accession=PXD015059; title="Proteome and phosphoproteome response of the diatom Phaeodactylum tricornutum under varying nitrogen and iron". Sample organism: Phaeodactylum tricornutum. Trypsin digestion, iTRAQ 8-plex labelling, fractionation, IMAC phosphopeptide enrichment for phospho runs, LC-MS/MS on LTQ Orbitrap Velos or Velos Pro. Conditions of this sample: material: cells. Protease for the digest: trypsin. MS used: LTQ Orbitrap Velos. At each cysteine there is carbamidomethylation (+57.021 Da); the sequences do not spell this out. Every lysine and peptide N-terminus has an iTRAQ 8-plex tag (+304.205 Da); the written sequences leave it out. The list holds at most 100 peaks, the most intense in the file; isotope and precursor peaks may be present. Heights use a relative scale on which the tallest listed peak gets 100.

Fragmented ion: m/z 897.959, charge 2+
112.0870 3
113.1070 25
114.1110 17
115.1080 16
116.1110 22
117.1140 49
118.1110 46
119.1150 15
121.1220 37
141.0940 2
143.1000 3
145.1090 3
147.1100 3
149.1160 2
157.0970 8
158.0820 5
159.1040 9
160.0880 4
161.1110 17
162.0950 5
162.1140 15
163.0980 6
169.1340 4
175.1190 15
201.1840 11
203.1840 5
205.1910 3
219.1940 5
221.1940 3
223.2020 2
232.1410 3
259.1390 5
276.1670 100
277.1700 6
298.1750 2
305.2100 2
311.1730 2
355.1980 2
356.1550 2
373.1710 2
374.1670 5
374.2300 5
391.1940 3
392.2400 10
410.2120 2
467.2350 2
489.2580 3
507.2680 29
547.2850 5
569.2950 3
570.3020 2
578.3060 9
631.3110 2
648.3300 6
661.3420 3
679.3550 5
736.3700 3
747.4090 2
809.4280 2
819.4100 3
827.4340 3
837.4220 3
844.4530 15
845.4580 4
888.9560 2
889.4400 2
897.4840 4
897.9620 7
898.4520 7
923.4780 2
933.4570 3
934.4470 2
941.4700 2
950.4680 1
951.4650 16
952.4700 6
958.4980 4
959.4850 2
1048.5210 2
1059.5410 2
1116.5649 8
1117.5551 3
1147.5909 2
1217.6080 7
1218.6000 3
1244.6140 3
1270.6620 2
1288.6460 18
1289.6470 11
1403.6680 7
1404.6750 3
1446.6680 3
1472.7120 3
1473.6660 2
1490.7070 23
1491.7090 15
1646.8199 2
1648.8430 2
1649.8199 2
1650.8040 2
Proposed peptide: SDATGTNPVTGVDTR
Reliability: 99%
Alternatives: none
Molecular formula: C66[13C]7H123N22[15N]O29
Backbone bonds with an ion: 13 of 14
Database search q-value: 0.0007
From protein: Pentapeptide repeat-containing protein (PTTT1_LOCUS52444, A0A8J9XA72)
Residues: 89-103
Organism: Phaeodactylum tricornutum
Measured neutral mass: 1793.903 Da
Peaks accounted for:
* 276.17 = y2+
* 117.11 = reporter
* 118.11 = reporter
* 121.12 = reporter
* 507.27 = b2+
* 113.11 = reporter
* 116.11 = reporter
* 1288.65 = y13+
* 114.11 = reporter
* 951.47 = b7+
* 115.11 = reporter
* 844.45 = y8+
* 119.12 = reporter
* 175.12 = y1+
* 1289.65 = y13+ M+1
* 392.24 = b1+
* 578.31 = b3+
* 157.10 = internal GV
* 1116.56 = y11+
* 1403.67 = y14+
* 897.96 = precursor++
* 1217.61 = y12+
* 277.17 = y2+ M+1
* 952.47 = b7+ M+1
* 648.33 = y6+
* 547.29 = y5+
* 259.14 = y2-NH3+
* 679.36 = b4+
* 374.17 = y3-NH3+
* 958.50 = y9+
* 845.46 = y8+ M+1
* 391.19 = y3+
* 827.43 = y8-NH3+
* 736.37 = b5+
* 112.09 = imm R-NH3
* 933.46 = b7-H2O+
* 1404.68 = y14+ M+1
* 837.42 = b6+
* 569.30 = internal PVTGVD
* 489.26 = b2-H2O+
* 819.41 = b6-H2O+
* 661.34 = b4-H2O+
* 809.43 = a6+
* 305.21 = intact tag
* 941.47 = y9-NH3+
* 1059.54 = y10+
* 1048.52 = b8+
* 1147.59 = b9+
* 923.48 = a7+
* 889.44 = precursor-NH3++
* 355.20 = internal PVTG
* 888.96 = precursor-H2O++
* 298.18 = internal PVT
* 747.41 = y7+
* 631.31 = y6-NH3+
* 373.17 = internal TGVD
* 934.45 = b7-NH3+
* 570.30 = internal PVTGVD M+1
* 311.17 = internal NPV